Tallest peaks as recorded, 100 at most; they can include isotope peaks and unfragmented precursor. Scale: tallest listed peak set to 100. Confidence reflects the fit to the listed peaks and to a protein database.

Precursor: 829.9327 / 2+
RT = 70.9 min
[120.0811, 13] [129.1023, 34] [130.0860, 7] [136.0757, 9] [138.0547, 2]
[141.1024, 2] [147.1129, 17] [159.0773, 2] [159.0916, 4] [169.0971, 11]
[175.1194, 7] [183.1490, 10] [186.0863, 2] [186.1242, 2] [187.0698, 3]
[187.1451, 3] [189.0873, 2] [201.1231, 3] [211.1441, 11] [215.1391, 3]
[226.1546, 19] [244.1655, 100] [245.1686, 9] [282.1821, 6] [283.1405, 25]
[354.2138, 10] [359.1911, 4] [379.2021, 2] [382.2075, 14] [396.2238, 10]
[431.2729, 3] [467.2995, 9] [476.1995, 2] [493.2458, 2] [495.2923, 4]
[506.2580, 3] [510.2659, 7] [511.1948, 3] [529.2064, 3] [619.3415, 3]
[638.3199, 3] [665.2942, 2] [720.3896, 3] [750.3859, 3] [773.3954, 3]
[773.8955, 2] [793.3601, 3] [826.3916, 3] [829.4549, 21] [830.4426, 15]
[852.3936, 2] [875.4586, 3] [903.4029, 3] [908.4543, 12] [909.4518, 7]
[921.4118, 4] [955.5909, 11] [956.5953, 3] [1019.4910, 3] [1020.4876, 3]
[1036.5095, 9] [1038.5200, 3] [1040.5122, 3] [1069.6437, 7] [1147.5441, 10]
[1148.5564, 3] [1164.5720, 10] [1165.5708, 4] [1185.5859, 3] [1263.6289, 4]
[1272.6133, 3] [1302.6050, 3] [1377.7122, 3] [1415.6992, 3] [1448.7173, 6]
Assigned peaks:
244.17	y2
129.10	y1-H2O
283.14	int. PAN
226.15	y2-H2O
147.11	y1
382.21	int. PANV
120.08	imm(F)
908.45	y8
211.14	b2
169.10	int. PA
183.15	a2
1164.57	y10
396.22	b4
1147.54	y10-NH3
467.30	a5
1036.51	y9
245.17	y2 iso1
909.45	y8 iso1
130.09	y1-NH3
510.27	int. PANVQ
1448.72	y13
282.18	b3
495.29	b5
1263.63	y11
1165.57	y10 iso1
359.19	y3
1019.49	y9-NH3
506.26	y4
1415.70	b13
187.15	int. TL-CO
1020.49	y9-NH3 iso1
215.14	int. TL
720.39	y6
1040.51	b10
619.34	y5
773.40	y14++
1148.56	y10-NH3 iso1
773.90	y14++ iso1
141.10	int. PA-CO
379.20	b4-NH3
186.09	int. AN
493.25	int. MTLF
Top hit: IPANVQQGMTLFDPK - secure, 99%
PTMs: none
Bond coverage: 13 of 14
Order taken from the database: G8-M9

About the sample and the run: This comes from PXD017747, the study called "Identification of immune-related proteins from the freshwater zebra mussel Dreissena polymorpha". In terms of species, the sample is from Dreissena polymorpha. Cleavage enzyme: trypsin. Instrument = Q Exactive HF.